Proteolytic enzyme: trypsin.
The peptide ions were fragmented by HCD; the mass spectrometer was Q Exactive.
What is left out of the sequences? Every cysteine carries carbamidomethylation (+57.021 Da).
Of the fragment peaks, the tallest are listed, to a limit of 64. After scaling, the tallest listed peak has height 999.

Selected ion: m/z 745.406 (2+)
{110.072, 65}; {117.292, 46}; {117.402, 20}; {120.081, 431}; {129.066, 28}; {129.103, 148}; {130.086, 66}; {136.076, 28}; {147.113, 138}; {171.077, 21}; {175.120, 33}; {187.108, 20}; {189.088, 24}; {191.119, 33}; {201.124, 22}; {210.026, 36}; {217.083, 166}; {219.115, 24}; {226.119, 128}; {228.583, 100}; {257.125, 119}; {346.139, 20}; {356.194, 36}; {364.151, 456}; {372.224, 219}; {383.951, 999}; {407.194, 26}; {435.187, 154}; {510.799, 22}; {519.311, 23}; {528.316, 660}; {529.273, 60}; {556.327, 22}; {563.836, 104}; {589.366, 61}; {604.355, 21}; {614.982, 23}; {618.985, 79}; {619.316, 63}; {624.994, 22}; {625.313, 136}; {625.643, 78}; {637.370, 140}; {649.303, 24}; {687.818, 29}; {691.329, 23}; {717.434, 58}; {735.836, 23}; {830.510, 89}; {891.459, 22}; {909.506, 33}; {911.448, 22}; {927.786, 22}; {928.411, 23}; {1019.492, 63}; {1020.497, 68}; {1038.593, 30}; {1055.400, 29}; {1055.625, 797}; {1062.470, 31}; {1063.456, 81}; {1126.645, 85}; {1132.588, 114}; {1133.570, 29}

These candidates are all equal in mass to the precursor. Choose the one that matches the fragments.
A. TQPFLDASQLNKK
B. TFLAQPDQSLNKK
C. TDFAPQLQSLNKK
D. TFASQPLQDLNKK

Pick C, TDFAPQLQSLNKK. Matched fragment ions of the b and y series: 2 for A, 3 for B, 11 for C and 2 for D.

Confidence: near certain, 99%
Peak assignments:
y1 +K 147.113
y5 589.366
y6 +Q 717.434
y7 +L 830.510
y9 +PQ 1055.625
y9²⁺ 528.316
y10²⁺ +A 563.836
y11²⁺ +F 637.370
b2 +TD 217.083
b3 +F 364.151
b4 +A 435.187
y1-H2O 129.103
y1-NH3 130.086
y3-NH3 372.224
y9-NH3 1038.593
y9-H2O²⁺ 519.311
b3-H2O 346.139
a2 189.088
a4 407.194
FA-CO internal 191.119
SL internal 201.124
FA internal 219.115
PQ internal 226.119
immonium F 120.081